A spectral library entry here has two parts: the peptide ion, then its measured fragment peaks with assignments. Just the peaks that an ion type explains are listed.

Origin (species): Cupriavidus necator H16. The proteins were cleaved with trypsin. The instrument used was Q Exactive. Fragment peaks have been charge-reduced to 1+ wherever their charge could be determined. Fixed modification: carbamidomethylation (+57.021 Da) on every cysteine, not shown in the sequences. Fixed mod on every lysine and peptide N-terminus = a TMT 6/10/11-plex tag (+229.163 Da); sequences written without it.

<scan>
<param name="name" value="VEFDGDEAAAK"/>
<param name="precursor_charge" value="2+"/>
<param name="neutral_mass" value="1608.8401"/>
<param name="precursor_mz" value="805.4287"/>
<productMz>120.081 230.171 301.245 329.240 376.277 430.288 447.314 458.282 518.351 577.355 589.388 605.351 718.430 720.377 890.479 892.426 1005.505 1021.469 1092.506 1152.574 1163.544 1234.581 1281.617 1609.847</productMz>
<abundance>1 42 13 14 13 5 10 15 7 2 7 4 9 18 13 13 4 6 6 5 7 5 6 100</abundance>
<label>"Imm-F" "whole tag" "a1" "b1" "y1" "a2" "y2" "b2" "y3" "a3" "y4" "b3" "y5" "b4" "y7" "b6" "y8" "b7" "b8" "y9" "b9" "b10" "y10" "parent"</label>
</scan>
Estimated probability: 99%